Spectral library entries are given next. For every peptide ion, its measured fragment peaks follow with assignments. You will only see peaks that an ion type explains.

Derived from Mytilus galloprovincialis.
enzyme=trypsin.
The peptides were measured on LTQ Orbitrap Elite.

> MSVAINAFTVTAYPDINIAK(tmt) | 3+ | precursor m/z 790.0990
136.076	60	imm Y
201.070	18	b2-H2O
219.081	20	b2
230.170	70	cleaved tag
299.173	18	internal-AIN
300.138	26	b3-H2O
318.149	17	b3
376.274	38	y1
389.186	26	b4
447.312	100	y2
560.397	24	y3
674.441	52	y4
687.346	18	b7
902.544	19	y6
999.601	39	y7
Estimated probability: 99%